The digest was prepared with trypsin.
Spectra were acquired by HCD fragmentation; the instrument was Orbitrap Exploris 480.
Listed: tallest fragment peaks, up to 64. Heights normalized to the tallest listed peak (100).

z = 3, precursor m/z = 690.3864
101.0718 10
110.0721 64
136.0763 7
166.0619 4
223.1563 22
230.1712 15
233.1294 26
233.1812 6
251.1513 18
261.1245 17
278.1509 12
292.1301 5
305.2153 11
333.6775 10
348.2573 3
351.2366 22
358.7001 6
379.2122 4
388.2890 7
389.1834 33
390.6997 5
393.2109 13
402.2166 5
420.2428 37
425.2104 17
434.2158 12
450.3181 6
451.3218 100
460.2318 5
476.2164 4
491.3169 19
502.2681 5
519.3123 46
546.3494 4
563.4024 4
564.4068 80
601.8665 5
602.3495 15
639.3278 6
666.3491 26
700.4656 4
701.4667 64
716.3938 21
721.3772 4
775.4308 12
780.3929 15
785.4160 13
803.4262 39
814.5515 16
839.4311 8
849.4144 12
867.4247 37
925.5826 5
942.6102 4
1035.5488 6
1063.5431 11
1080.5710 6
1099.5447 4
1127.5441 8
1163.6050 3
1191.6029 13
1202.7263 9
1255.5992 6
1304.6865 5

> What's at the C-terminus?
K, that is, lysine.

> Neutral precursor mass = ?
Using (m/z − 1.00728) × 3, the mass is 2068.137 Da.

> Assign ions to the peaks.
101.0718 [imm. Q], 110.0721 [imm. H], 136.0763 [imm. Y], 223.1563 [int. IH-28], 233.1294 [int. PY-28], 251.1513 [int. IH], 261.1245 [int. PY], 292.1301 [int. YQ], 305.2153 [intact tag], 351.2366 [y3^2], 379.2122 [int. QIH], 389.1834 [int. PYQ], 420.2428 [b1], 451.3218 [y1], 476.2164 [int. SPYQ], 491.3169 [a2], 502.2681 [int. PYQI], 519.3123 [b2], 564.4068 [y2], 601.8665 [y7^2], 602.3495 [b3-64], 639.3278 [int. PYQIH], 666.3491 [b3], 701.4667 [y3], 716.3938 [b4-64], 780.3929 [b4], 803.4262 [b5-64], 814.5515 [y4], 839.4311 [a5], 849.4144 [b5-18], 867.4247 [b5], 925.5826 [y5-17], 942.6102 [y5], 1063.5431 [b7-64], 1099.5447 [a7], 1127.5441 [b7], 1191.6029 [b8-64], 1202.7263 [y7], 1255.5992 [b8], 1304.6865 [b9-64]

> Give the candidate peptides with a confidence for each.
[+304.2071]-DVM[+15.9949]NSPYQIHIK[+304.2071]
Estimated confidence: very high, 99%
Runners-up: none found

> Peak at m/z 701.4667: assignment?
The ion y3 gives the peak at m/z 701.4667; it corresponds to the last 3 residues (HIK), charge 1+.

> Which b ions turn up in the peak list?
b1, b2, b3, b4, b5, b7 and b8.

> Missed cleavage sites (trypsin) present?
No missed cleavages.

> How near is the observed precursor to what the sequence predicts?
Theoretical m/z = 690.3830, thus error = +4.9 ppm.